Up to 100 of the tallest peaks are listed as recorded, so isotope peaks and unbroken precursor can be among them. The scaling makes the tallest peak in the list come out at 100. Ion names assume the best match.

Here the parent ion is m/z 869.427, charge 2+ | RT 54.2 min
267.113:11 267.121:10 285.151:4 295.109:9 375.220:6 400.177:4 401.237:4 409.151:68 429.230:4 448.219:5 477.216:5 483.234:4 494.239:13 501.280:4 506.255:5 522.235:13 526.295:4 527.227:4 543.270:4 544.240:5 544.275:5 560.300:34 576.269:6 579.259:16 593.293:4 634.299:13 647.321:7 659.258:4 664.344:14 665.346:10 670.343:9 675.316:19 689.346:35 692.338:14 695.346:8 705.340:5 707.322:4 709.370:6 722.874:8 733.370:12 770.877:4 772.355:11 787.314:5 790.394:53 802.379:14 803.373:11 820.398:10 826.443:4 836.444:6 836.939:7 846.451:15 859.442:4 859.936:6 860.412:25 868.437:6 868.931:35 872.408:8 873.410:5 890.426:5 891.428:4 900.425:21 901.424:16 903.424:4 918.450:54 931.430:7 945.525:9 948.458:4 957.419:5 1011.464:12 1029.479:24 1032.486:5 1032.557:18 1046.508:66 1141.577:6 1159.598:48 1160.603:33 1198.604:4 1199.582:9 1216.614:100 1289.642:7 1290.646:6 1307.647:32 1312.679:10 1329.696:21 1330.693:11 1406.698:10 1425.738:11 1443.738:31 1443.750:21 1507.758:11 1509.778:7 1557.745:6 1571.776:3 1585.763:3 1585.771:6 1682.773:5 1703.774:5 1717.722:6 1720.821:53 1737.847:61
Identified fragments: 375.220 = y3 +DLK, 560.300 = y5 +GQ, 689.346 = y6 +E, 790.394 = y7 +T, 918.450 = y8 +Q, 1046.508 = y9 +Q, 1159.598 = y10 +L, 1216.614 = y11 +G, 1329.696 = y12 +L, 1443.738 = y13 +N, 295.109 = b2 +YM, 409.151 = b3 +N, 522.235 = b4 +L, 579.259 = b5 +G, 692.338 = b6 +L, 820.398 = b7 +Q, 948.458 = b8 +Q, 543.270 = y5-NH3, 900.425 = y8-H2O, 1029.479 = y9-NH3, 1141.577 = y10-H2O, 1198.604 = y11-H2O, 1199.582 = y11-NH3, 1312.679 = y12-NH3, 1425.738 = y13-H2O, 1557.745 = y14-NH3, 675.316 = b6-NH3, 802.379 = b7-H2O, 931.430 = b8-NH3, 1032.486 = b9-NH3, 267.113 = a2, 494.239 = a4, 664.344 = a6, 860.412 = prec-H2O²⁺, 1737.847 = prec, 665.346 = a6 isotope, 901.424 = y8-H2O isotope, 1160.603 = y10 isotope, 1330.693 = y12 isotope
Top candidate: YMNLGLQQTEGQDLK
Assignment confidence: secure, 99%
Modified residues: none
Chemical formula: C74H120N20O26S
Calculated monoisotopic mass: 1736.8403 Da
Share of listed intensity explained: 64%
Backbone bonds with an ion: 10 of 14
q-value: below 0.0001
Neutral mass: 1736.839 Da
Stretches of unproven order: Y1-M2, G11-Q12, D13-K15
Further peaks fit a co-eluting peptide: IDTVM[Oxidation]QSVLVEAEGTK/2 at m/z 868.44, with 429.230 = b4, 576.269 = b5, 634.299 = y6, 733.370 = y7, 846.451 = y8, 890.426 = b8, 945.525 = y9, 1032.557 = y10, 1307.647 = y12, 1507.758 = y14

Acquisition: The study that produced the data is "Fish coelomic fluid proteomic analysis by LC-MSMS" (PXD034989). The enzyme used for digestion was trypsin. Spectrometer: timsTOF Pro.